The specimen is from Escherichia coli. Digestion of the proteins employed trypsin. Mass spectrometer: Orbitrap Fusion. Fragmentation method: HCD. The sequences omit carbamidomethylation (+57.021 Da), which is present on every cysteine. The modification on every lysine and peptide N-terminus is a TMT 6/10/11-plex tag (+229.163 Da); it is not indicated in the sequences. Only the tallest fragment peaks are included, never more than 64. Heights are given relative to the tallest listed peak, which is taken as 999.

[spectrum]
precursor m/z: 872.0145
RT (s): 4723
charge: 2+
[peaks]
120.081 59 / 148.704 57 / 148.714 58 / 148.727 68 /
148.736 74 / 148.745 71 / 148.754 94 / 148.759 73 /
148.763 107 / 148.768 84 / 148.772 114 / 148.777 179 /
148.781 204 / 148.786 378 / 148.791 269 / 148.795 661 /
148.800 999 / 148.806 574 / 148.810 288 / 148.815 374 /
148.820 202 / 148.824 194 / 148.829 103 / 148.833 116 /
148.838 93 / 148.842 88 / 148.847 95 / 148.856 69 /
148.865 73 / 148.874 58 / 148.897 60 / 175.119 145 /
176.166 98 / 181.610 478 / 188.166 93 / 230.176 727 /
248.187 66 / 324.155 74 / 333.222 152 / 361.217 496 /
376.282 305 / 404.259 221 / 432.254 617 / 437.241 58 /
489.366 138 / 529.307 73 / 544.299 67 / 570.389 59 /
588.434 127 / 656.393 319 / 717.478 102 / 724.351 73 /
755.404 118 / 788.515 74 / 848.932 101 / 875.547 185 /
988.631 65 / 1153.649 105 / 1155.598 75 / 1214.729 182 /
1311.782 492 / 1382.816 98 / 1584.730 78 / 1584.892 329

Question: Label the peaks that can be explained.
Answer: 376.282 y1 +K; 489.366 y2 +L; 588.434 y3 +V; 717.478 y4 +E; 788.515 y5 +A; 875.547 y6 +S; 988.631 y7 +I; 1214.729 y9 +PQ[Deamidated]; 1311.782 y10 +P; 656.393 y10^2+; 1382.816 y11 +A; 361.217 b1 +M; 432.254 b2 +A; 529.307 b3 +P; 755.404 b5 +PQ[Deamidated]; 1155.598 b9; 333.222 a1; 404.259 a2; 437.241 int. PPQ[Deamidated]I

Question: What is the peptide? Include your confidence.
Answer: MAPPQ[Deamidated]ISAEVLK (98%)

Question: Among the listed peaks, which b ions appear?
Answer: b1, b2, b3, b5 and b9.

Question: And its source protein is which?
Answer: Chaperone protein DnaK (dnaK, P0A6Z0), residues 110 to 121.